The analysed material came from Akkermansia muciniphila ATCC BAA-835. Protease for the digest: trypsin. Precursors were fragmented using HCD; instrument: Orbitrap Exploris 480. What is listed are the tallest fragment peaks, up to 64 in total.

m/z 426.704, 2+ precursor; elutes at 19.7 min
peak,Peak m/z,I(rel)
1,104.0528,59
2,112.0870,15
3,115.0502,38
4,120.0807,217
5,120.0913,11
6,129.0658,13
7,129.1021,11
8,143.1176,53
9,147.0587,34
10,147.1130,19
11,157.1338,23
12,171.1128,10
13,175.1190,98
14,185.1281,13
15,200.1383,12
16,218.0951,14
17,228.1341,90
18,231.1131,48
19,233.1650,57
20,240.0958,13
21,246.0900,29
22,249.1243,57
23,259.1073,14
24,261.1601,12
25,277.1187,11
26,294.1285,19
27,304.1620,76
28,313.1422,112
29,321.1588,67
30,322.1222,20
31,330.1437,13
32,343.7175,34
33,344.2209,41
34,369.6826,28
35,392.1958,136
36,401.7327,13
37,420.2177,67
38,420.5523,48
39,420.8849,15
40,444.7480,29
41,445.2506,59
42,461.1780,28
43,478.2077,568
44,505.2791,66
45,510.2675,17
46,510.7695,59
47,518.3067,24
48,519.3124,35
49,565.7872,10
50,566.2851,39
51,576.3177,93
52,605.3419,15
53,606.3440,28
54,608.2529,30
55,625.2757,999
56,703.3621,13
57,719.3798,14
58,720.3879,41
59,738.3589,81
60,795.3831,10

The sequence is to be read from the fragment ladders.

The neutral mass calculated from the precursor m/z 426.704 and charge 2+ is 851.393 Da.

Here is the y series, read from the C-terminus and starting from water plus a proton (19.018):
y1 175.1190: +156.1012 = R
y2 304.1620: +129.0430 = E
y? 478.2077: +174.0457 = possibly A + C, or S + S (order not shown)
y? 625.2757: +147.0680 = F
y? 738.3589: +113.0832 = L/I
y? 795.3831: +57.0242 = G
Last y -> MH+ (whole peptide): 57.02 = G

b series read N-terminus first; origin at a proton (1.007):
b? 115.0502: +114.0429 = maybe N, or G + G
b? 228.1341: +113.0839 = L/I

What the steps support is GGLF[gap 174.0457]ER; they leave the rest open. L is written for L/I.

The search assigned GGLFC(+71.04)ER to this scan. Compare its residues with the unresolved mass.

The gap of 174.0457 is C(+71.04), calculated 174.046.
Whole peptide: calculated 851.396 Da, measured 851.393.

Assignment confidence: 0.90
Assigned peaks: 625.2757 [y4]; 478.2077 [y3]; 120.0807 [F immonium]; 313.1422 [y4++]; 175.1190 [y1]; 228.1341 [b3]; 738.3589 [y5]; 304.1620 [y2]; 233.1650 [internal-LF-CO]; 143.1176 [internal-GL-CO]; 115.0502 [b2]; 608.2529 [y4-NH3]; 369.6826 [y5++]; 461.1780 [y3-NH3]; 322.1222 [internal-FC(+71.04)]; 294.1285 [internal-FC(+71.04)-CO]; 112.0870 [R-NH3 immonium]; 200.1383 [a3]; 261.1601 [internal-LF]; 171.1128 [internal-GL]; 795.3831 [y6]